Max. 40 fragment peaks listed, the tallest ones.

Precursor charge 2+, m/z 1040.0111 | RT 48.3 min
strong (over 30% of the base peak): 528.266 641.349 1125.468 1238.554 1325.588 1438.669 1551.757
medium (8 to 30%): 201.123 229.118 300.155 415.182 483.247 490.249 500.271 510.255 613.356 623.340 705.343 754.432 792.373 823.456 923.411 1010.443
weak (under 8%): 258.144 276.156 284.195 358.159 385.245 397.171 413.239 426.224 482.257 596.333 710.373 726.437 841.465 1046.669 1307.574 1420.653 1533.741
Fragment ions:
276.156  y2 +EK
490.249  y4 +DV
705.343  y6 +SQ
792.373  y7 +S
923.411  y8 +M
1010.443  y9 +S
1125.468  y10 +D
1238.554  y11 +L
1325.588  y12 +S
1438.669  y13 +L
1551.757  y14 +L
229.118  b2 +DL
358.159  b3 +E
415.182  b4 +G
528.266  b5 +L
641.349  b6 +L
754.432  b7 +L
841.465  b8 +S
258.144  y2-H2O
1307.574  y12-H2O
1420.653  y13-H2O
1533.741  y14-H2O
397.171  b4-H2O
510.255  b5-H2O
623.340  b6-H2O
823.456  b8-H2O
201.123  a2
500.271  a5
613.356  a6
726.437  a7
284.195  internal GLL
300.155  internal LEG
413.239  internal LEGL
Ranking:
1. DLEGLLLSLDSMSSQDVEK, almost certain, 99%
Molecular formula: C87H147N21O35S
Share of listed intensity explained: 93%
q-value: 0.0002
Observed mass: 2078.008 Da
Residues whose order the peaks leave open: D1-L2, S14-Q15, D16-V17, E18-K19

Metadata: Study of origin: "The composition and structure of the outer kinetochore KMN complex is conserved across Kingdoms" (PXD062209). The sample analysed here came from Arabidopsis thaliana. Sample conditions: material: cell suspension culture; extract: GSrhino affinity purification, on-bead digest. Enzyme: trypsin. The instrument was Q Exactive.